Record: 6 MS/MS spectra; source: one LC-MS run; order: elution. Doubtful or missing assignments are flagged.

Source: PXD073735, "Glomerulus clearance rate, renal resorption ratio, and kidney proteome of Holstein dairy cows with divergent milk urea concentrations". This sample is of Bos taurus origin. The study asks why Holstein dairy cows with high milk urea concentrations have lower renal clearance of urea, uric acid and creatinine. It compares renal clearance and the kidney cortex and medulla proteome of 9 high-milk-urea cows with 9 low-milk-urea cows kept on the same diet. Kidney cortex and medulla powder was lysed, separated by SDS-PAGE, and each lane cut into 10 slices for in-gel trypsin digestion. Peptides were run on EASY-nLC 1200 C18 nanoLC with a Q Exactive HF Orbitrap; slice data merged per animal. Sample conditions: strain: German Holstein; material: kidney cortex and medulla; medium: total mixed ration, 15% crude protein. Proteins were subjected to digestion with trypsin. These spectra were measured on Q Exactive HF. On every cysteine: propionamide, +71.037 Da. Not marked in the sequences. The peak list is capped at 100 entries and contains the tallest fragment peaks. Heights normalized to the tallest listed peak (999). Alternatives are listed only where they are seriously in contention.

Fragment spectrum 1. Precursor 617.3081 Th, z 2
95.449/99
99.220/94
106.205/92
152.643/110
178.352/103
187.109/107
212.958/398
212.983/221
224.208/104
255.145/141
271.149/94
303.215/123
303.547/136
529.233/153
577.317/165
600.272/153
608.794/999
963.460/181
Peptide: NREEQPAHPR (prob. 0.90)
Mass error: +0.5 ppm | Matched intensity: 50%
Fragment ions: y5 at 577.317 | y8 at 963.460 | b2 at 271.149 | b4 at 529.233 | y2-NH3 at 255.145 | prec-NH3²⁺ at 608.794

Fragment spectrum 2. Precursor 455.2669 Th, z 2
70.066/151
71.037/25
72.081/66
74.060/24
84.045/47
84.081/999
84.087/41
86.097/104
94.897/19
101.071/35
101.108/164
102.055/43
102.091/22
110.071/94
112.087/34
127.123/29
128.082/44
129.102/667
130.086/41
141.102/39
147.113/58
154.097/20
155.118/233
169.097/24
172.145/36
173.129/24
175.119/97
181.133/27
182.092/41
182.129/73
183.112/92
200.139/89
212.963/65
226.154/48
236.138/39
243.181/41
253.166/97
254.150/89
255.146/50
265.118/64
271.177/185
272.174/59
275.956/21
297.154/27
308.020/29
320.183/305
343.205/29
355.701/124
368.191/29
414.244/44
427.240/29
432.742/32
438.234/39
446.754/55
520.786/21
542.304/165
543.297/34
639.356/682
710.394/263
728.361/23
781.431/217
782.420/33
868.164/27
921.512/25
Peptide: KAAPGAAAPR (prob. 0.99)
Mass error: +0.1 ppm | Matched intensity: 66%
Fragment ions: y1 at 175.119 | y2 at 272.174 | y3 at 343.205 | y4 at 414.244 | y6 at 542.304 | y7 at 639.356 | y7²⁺ at 320.183 | y8 at 710.394 | y8²⁺ at 355.701 | y9 at 781.431 | b2 at 200.139 | b3 at 271.177 | y2-NH3 at 255.146 | b2-H2O at 182.129 | b2-NH3 at 183.112 | b3-H2O at 253.166 | b3-NH3 at 254.150 | a1 at 101.108 | a2 at 172.145 | a3 at 243.181 | prec-NH3²⁺ at 446.754 | int AP-CO at 141.102 | int AP at 169.097 | int AAPG at 297.154 | int PGAAA at 368.191 | imm. P at 70.066 | imm. K-NH3 at 84.081 | imm. R-NH3 at 112.087

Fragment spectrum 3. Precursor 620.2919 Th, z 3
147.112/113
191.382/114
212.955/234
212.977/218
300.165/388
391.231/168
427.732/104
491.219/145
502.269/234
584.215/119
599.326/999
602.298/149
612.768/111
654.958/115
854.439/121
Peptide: GSGTGTTGSGGAGGPGTPGAAQR (prob. 0.60)
Fragment ions: y5 at 502.269 | y6 at 599.326 | y6²⁺ at 300.165 | y9 at 854.439 | y9²⁺ at 427.732

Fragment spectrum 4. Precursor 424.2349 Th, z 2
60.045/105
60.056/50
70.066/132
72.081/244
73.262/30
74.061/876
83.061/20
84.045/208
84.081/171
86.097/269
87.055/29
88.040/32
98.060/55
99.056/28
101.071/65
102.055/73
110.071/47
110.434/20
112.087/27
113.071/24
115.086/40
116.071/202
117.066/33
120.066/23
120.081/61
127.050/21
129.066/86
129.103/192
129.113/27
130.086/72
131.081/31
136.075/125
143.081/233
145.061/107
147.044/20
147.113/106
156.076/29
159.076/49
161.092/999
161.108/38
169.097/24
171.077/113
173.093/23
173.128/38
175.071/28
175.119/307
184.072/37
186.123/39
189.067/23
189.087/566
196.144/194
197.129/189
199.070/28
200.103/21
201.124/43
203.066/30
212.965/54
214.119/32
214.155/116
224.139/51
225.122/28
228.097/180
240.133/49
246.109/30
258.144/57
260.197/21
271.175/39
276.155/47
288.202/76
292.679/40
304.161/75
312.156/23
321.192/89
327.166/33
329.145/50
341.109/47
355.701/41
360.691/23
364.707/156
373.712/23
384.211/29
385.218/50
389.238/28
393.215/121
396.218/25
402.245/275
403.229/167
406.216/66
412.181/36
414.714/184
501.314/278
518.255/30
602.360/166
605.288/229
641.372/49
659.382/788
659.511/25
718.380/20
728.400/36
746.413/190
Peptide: TSGTVNIR (prob. 0.99)
Mass error: -0.8 ppm | Matched intensity: 60%
Fragment ions: y1 at 175.119 | y2 at 288.202 | y3 at 402.245 | y4 at 501.314 | y5 at 602.360 | y6 at 659.382 | y7 at 746.413 | y7²⁺ at 373.712 | b2 at 189.087 | b3 at 246.109 | y2-NH3 at 271.175 | y3-NH3 at 385.218 | y5-H2O²⁺ at 292.679 | y6-H2O at 641.372 | y6-H2O²⁺ at 321.192 | y7-H2O at 728.400 | y7-H2O²⁺ at 364.707 | b2-H2O at 171.077 | b3-H2O at 228.097 | b4-H2O at 329.145 | a1 at 74.061 | a2 at 161.092 | int SG-CO at 117.066 | int SG-H2O at 127.050 | int GT-CO at 131.081 | int SG at 145.061 | int GT at 159.076 | int TV-CO at 173.128 | int VN-CO at 186.123 | int TV at 201.124 | int VN at 214.119 | int GTV-H2O at 240.133 | int GTV at 258.144 | imm. S at 60.045 | imm. V at 72.081 | imm. L/I at 86.097 | imm. N at 87.055 | imm. R-NH3 at 112.087 | imm. R at 129.113

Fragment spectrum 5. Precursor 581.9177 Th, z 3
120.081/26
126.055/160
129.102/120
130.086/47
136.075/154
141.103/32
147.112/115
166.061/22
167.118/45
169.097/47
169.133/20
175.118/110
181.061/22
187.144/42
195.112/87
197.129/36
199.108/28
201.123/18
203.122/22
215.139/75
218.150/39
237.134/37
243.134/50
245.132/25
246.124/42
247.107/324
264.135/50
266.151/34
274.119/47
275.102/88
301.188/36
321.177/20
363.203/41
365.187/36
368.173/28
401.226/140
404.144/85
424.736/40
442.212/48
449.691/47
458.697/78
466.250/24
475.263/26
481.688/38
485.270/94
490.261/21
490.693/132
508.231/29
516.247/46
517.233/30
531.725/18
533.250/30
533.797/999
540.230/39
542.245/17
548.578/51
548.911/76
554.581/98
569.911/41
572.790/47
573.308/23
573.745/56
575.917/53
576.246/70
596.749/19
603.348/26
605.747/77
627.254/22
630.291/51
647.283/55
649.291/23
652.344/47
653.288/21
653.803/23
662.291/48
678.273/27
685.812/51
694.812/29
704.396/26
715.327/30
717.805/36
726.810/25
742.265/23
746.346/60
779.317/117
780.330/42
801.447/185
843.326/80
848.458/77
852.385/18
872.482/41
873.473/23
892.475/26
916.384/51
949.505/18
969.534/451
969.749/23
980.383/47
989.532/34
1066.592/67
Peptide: QYELMVHTDM(+15.99)DM(+15.99)AK (prob. 0.99)
Mass error: -0.1 ppm | Matched intensity: 32%
Fragment ions: y1 at 147.112 | y2 at 218.150 | y3 at 365.187 | y5 at 627.254 | y6 at 742.265 | y7 at 843.326 | y8 at 980.383 | y8²⁺ at 490.693 | y9²⁺ at 540.230 | y10²⁺ at 605.747 | y11²⁺ at 662.291 | y12²⁺ at 726.810 | y1-H2O at 129.102 | y1-NH3 at 130.086 | y2-NH3 at 201.123 | y3-CH4SO at 301.188 | y6-CH4SO at 678.273 | y8-CH4SO at 916.384 | y8-CH4SO²⁺ at 458.697 | y8-H2O²⁺ at 481.688 | y9-CH4SO²⁺ at 508.231 | y9-NH3²⁺ at 531.725 | y10-H2O²⁺ at 596.749 | y11-CH4SO²⁺ at 630.291 | y11-H2O²⁺ at 653.288 | y12-CH4SO²⁺ at 694.812 | y12-H2O²⁺ at 717.805 | b2-H2O at 274.119 | b2-NH3 at 275.102 | b3-NH3 at 404.144 | b4-H2O at 516.247 | b4-NH3 at 517.233 | b5-H2O at 647.283 | b6-H2O at 746.346 | b7-H2O²⁺ at 442.212 | a2 at 264.135 | prec-H2O³⁺ at 575.917 | prec-NH3³⁺ at 576.246 | int MVH at 368.173 | imm. Y at 136.075
Likely also present: TLTPVATAYAR, 2+, precursor 582.32. Ions: y1 at 175.118 | b2 at 215.139 | y6 at 652.344 | y8 at 848.458 | y9 at 949.505 | b10 at 989.532

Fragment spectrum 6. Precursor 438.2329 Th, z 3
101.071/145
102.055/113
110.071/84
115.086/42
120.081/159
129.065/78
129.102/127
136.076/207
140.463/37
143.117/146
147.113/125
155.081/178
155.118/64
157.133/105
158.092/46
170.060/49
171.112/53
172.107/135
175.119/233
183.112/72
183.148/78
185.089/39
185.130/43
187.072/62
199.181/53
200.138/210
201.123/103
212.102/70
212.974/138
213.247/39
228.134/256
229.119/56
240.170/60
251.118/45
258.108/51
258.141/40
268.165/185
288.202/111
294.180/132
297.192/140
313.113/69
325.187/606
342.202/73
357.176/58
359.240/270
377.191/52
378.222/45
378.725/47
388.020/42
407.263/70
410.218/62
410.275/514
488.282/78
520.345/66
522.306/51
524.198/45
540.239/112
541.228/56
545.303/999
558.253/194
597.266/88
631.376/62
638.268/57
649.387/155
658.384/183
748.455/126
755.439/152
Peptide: NLENSPLGEALR (prob. 0.99)
Mass error: -1.1 ppm | Matched intensity: 40%
Fragment ions: y1 at 175.119 | y2 at 288.202 | y3 at 359.240 | y4 at 488.282 | y5 at 545.303 | y6 at 658.384 | y7 at 755.439 | y7²⁺ at 378.222 | b2 at 228.134 | b3 at 357.176 | b5 at 558.253 | y1-NH3 at 158.092 | b5-H2O at 540.239 | b5-NH3 at 541.228 | a2 at 200.138 | int GEA at 258.108 | int PLG at 268.165 | imm. E at 102.055